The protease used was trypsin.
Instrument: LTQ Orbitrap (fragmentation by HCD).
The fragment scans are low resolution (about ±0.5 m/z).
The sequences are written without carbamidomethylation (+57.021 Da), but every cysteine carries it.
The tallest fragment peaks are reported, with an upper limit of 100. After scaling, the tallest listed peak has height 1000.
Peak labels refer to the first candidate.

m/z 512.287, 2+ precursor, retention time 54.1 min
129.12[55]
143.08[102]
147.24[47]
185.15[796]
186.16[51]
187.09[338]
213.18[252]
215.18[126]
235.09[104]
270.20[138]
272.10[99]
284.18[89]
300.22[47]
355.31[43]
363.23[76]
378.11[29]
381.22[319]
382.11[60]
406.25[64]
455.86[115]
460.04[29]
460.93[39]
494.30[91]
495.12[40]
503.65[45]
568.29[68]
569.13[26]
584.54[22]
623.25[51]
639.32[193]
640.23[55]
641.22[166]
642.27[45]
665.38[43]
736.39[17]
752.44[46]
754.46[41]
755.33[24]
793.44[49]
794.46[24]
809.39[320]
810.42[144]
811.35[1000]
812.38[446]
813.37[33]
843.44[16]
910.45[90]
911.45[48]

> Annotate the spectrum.
y1 at 147.24, y2 at 284.18, y3 at 381.22, y5 at 641.22, y6 at 754.46, y7 at 811.35, y7^2 at 406.25, y8 at 910.45, y8^2 at 455.86, b2 at 213.18, b3 at 270.20, y1-H2O at 129.12, y3-H2O at 363.23, y5-H2O at 623.25, y6-H2O at 736.39, y7-H2O at 793.44, b5-H2O at 494.30, a2 at 185.15, a4 at 355.31, y3 iso1 at 382.11, b5-H2O iso1 at 495.12, y5 iso1 at 642.27, y6 iso1 at 755.33, y7 iso1 at 812.38, y8 iso1 at 911.45

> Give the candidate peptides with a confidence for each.
LVGIEMPHK [secure]

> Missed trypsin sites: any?
No site was missed.

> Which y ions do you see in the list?
y1, y2, y3, y5, y6, y7 and y8.

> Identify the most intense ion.
m/z 811.35 is labelled y7, which refers to the last 7 residues (GIEMPHK), charge 1+.

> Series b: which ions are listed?
b2 and b3.